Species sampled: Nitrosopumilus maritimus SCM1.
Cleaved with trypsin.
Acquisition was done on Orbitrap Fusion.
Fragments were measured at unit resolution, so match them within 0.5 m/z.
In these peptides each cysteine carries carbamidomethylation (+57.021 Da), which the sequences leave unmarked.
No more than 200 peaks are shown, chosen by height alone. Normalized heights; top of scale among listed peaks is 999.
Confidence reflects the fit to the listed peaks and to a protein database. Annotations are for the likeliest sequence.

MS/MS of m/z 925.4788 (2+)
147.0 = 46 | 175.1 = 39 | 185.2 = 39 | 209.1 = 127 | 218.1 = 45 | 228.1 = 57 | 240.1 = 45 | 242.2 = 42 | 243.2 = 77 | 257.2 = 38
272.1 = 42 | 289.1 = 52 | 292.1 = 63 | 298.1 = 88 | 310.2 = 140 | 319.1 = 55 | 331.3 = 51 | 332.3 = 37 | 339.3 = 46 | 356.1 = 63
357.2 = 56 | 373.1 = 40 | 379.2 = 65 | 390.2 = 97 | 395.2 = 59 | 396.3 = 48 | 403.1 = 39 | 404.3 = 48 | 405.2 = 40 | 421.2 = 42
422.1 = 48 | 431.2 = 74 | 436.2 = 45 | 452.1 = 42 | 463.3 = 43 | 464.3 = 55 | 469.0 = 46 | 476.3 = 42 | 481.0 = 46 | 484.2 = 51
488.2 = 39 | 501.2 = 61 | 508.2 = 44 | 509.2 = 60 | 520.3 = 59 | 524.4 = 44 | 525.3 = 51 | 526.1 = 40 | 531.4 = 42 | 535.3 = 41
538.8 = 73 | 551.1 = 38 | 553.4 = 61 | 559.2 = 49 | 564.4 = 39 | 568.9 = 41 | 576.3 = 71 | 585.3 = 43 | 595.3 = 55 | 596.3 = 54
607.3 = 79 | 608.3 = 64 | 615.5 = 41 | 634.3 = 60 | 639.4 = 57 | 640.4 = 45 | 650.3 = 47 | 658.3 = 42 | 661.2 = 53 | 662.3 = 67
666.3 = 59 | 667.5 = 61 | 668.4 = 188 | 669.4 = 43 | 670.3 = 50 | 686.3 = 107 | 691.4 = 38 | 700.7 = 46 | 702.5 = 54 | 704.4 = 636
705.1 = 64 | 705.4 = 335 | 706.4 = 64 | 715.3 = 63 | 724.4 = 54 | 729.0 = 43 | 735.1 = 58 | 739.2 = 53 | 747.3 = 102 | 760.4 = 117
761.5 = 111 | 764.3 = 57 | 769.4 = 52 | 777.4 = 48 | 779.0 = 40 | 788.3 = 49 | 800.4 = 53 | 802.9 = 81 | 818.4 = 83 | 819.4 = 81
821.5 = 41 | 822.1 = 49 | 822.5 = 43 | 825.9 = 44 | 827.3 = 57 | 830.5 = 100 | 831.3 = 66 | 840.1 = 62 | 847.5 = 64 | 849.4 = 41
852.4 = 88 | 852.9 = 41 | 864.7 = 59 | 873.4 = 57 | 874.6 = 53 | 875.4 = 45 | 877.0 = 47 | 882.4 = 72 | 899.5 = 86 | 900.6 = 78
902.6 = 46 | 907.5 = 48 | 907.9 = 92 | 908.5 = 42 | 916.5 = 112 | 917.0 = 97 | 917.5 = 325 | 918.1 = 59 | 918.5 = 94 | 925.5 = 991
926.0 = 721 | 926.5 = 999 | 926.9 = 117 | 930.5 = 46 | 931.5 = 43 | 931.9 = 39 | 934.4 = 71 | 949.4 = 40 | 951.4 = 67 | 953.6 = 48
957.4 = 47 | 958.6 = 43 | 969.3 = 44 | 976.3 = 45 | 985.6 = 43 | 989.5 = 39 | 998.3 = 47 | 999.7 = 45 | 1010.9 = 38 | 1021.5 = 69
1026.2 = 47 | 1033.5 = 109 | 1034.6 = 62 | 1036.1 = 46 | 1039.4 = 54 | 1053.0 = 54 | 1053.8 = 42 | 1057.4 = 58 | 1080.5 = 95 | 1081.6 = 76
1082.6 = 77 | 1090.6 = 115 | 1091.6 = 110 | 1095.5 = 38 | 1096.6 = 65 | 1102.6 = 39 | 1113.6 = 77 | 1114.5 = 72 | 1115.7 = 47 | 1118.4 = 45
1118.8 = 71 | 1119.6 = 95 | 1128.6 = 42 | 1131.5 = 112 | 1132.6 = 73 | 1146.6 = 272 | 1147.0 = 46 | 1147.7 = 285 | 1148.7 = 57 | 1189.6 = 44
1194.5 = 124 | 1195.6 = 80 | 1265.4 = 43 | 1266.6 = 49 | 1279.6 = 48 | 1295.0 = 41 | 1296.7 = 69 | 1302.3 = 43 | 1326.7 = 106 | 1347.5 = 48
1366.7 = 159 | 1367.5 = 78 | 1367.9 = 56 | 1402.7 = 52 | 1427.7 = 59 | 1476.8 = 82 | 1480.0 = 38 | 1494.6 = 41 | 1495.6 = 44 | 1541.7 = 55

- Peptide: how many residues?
  The peptide is 17 residues long.

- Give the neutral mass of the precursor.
  Subtract 1.00728 from the m/z and multiply the result by 2: 1848.943 Da.

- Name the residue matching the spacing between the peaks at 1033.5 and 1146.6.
  With a residue mass of 113.1, leucine or isoleucine (L/I) matches the gap of 113.1.

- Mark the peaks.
  607.3 y5, 704.4 y6 +P, 1090.6 y10, 1189.6 y11 +V, 595.3 y11^2, 1326.7 y12 +H, 1427.7 y13 +T, 209.1 b2 +AH, 524.4 b5 +TLT, 760.4 b7 +HV, 847.5 b8 +S, 1033.5 b10 +EG, 1146.6 b11 +I, 800.4 y7-17, 985.6 y9-18, 1128.6 b11-18, 395.2 a4, 310.2 y2 or b3, 916.5 precursor-18^2, 917.5 precursor-17^2, 1034.6 b10+i

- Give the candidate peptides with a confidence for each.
  AHTLTHVSEGIPPAEYK (confidence 99%)

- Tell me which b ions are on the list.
  b2, b5, b7, b8, b10 and b11.

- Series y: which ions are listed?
  y5, y6, y10, y11, y12 and y13.